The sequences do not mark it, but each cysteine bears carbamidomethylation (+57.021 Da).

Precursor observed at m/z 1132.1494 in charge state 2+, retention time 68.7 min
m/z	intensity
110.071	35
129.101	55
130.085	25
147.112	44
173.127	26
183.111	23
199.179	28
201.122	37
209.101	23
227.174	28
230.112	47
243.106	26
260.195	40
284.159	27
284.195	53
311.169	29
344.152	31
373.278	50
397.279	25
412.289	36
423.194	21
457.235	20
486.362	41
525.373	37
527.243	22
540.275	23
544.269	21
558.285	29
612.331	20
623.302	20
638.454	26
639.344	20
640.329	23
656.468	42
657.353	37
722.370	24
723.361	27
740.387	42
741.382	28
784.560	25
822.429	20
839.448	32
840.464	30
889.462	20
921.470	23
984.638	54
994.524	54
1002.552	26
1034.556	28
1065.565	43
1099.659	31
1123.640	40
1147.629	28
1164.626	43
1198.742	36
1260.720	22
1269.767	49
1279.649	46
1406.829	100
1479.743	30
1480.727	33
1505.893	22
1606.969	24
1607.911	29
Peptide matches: {"VTTQNLTVHAVDAEKGLLLIK": "99%"}
Molecular formula: C101H175N27O31; Theoretical neutral mass: 2262.2947 Da; Precursor error: -4.6 ppm; Share of listed intensity explained: 76%; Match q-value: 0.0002; Taxon: Streptomyces coelicolor; Order taken from the database: V1-T2, T3-N5, A13-E14, G16-L17
Assignments: 110.071 [imm(H)] | 129.101 [y1-H2O] | 130.085 [y1-NH3] | 147.112 [y1] | 173.127 [a2] | 183.111 [b2-H2O] | 199.179 [LL-CO internal] | 201.122 [b2] | 209.101 [HA internal] | 227.174 [LL internal] | 230.112 [TQ internal] | 243.106 [QN internal] | 260.195 [y2] | 284.159 [b3-H2O] | 284.195 [GLL internal] | 344.152 [TQN internal] | 373.278 [y3] | 397.279 [GLLL internal] | 412.289 [KGLL internal] | 423.194 [HAVD internal] | 457.235 [TQNL internal] | 486.362 [y4] | 527.243 [b5-NH3] | 544.269 [b5] | 639.344 [b6-H2O] | 640.329 [b12^2] | 656.468 [y6] | 657.353 [b6] | 740.387 [b7-H2O] | 784.560 [y7] | 839.448 [b8-H2O] | 889.462 [b17^2] | 984.638 [y9] | 994.524 [b9] | 1002.552 [b19^2] | 1065.565 [b10] | 1099.659 [y10] | 1123.640 [parent-NH3^2] | 1164.626 [b11] | 1198.742 [y11] | 1269.767 [y12] | 1279.649 [b12] | 1406.829 [y13] | 1479.743 [b14] | 1505.893 [y14]

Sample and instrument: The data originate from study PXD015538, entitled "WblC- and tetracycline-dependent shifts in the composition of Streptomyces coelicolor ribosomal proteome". In terms of species, the sample is from Streptomyces coelicolor A3(2). Recorded for this sample: strain: A3(2); material: 70S ribosome fraction; genotype: wild type; treatment: untreated. Proteins were digested with trypsin. Data were collected with HCD fragmentation on Q Exactive.